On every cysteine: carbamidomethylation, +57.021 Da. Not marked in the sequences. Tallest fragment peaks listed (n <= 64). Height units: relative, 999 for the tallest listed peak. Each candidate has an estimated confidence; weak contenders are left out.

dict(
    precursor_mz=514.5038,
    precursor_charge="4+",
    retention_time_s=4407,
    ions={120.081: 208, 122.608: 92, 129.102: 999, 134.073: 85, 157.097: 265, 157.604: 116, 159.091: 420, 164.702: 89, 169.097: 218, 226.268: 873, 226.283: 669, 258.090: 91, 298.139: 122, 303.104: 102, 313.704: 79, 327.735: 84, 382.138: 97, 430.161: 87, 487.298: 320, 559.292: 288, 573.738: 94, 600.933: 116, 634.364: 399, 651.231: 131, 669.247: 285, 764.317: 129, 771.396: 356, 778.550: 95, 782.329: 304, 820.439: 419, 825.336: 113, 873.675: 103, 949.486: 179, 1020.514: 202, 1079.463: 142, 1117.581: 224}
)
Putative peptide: GVEDHTADIPAEWFSRPK, probability 90%
Modified residues: none
Formula: C92H135N25O29
Precursor mass error: +0.2 ppm
Intensity explained: 52%
Bond coverage: 8 of 17
From protein: 5-methyltetrahydropteroyltriglutamate--homocysteine S-methyltransferase (CHLRE_03g180750v5, A8JH37)
Residues: 413-430
Protein's organism: Chlamydomonas reinhardtii
Stretches of unproven order: G1-V2, E3-D8, S15-K18
Fragment annotation: 129.102 (a2), 159.091 (Imm-W), 820.439 (y6), 634.364 (y5), 487.298 (y4), 559.292 (y9++), 157.097 (b2), 1117.581 (y9), 169.097 (internal PA), 120.081 (Imm-F), 1020.514 (y8), 949.486 (y7), 298.139 (internal PAE), 825.336 (b8), 382.138 (internal EDH)

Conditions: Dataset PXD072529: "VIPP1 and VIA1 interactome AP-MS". The study covers Synechocystis sp. PCC 6803 and Chlamydomonas reinhardtii. The protease here was trypsin. Method used for fragmentation: HCD.